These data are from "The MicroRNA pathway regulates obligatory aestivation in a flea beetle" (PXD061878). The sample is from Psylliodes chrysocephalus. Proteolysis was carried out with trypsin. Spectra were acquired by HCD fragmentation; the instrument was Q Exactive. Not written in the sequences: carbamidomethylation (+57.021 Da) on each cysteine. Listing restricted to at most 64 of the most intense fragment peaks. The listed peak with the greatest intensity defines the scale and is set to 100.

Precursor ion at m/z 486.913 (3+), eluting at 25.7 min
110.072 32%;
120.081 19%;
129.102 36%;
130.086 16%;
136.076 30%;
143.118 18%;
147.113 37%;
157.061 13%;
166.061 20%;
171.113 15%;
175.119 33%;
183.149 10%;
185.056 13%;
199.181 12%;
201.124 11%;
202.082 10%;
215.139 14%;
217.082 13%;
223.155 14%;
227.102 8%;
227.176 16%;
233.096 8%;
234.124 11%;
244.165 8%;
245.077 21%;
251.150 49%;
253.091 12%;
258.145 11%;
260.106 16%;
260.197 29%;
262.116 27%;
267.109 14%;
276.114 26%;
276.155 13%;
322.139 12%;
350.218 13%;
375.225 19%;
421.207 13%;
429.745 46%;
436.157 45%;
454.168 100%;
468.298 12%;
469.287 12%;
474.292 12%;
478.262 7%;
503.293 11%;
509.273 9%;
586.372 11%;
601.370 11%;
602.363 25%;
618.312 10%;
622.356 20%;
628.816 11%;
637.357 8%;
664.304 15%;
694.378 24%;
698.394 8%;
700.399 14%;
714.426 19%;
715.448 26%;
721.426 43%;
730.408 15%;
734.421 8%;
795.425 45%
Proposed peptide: HDGGSPITGYVVEK (prob. 0.99)
PTMs: none; Chemical formula: C64H99N17O22; Theoretical neutral mass: 1457.7151 Da; Cleavages seen: 10 of 13; Source protein: non-specific serine/threonine protein kinase (PSYICH_LOCUS4557, A0A9P0CR31); Organism: Psylliodes chrysocephalus; Precursor neutral mass: 1457.717 Da; Residues the ladder does not order: H1-D2, G3-S5
Matched peaks: 110.072 -> Imm-H, 129.102 -> y1-H2O+, 130.086 -> y1-NH3+, 136.076 -> Imm-Y, 147.113 -> y1+, 202.082 -> internal-GGS, 253.091 -> b2+, 258.145 -> y2-H2O+, 267.109 -> b6-H2O++, 276.114 -> b6++, 276.155 -> y2+, 322.139 -> internal-TGY, 375.225 -> y3+, 421.207 -> internal-TGYV, 436.157 -> b5-H2O+, 454.168 -> b5+, 474.292 -> y4+, 637.357 -> y5+, 664.304 -> b7+, 694.378 -> y6+, 795.425 -> y7+